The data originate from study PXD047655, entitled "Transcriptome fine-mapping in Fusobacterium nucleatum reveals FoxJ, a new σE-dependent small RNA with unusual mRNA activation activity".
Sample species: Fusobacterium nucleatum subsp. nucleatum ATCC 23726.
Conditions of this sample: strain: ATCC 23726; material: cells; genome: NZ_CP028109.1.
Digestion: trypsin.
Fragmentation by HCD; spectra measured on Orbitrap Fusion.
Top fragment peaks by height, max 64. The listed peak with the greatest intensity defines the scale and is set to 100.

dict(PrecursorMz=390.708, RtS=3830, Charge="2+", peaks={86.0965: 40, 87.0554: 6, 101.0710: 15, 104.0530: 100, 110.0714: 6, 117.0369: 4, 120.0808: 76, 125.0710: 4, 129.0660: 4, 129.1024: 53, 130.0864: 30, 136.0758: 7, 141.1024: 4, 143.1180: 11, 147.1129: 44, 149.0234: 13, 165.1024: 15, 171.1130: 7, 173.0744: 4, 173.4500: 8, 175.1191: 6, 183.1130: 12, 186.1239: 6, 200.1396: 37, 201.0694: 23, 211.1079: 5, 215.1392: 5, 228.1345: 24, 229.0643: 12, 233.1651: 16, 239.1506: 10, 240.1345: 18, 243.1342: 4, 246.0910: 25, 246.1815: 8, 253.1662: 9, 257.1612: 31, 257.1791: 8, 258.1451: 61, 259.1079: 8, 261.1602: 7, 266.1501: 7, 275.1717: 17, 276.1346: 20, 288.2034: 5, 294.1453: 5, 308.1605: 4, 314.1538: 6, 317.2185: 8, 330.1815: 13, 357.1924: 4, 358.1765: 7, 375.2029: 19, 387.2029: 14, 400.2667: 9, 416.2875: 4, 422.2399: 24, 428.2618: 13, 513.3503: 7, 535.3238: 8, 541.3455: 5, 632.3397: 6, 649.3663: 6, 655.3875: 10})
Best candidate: MNLFGAK
ID confidence: secure
Could also be: none close
PTMs: none
Explained intensity: 68%
Protein match: MORN repeat protein (HMPREF0397_1313, D5RDM8)
Protein positions: 14-20
Stretches of unproven order: G5-A6
Assigned peaks: 147.1129 is y1 +K, 275.1717 is y3 +GA, 422.2399 is y4 +F, 535.3238 is y5 +L, 649.3663 is y6 +N, 246.0910 is b2 +MN, 129.1024 is y1-H2O, 130.0864 is y1-NH3, 200.1396 is y2-H2O, 257.1612 is y3-H2O, 258.1451 is y3-NH3, 632.3397 is y6-NH3, 229.0643 is b2-NH3, 101.0710 is int GA-CO, 129.0660 is int GA, 228.1345 is int NL, 233.1651 is int LF-CO, 261.1602 is int LF, 276.1346 is int FGA, 375.2029 is int NLF, 86.0965 is imm L/I, 87.0554 is imm N, 104.0530 is imm M, 120.0808 is imm F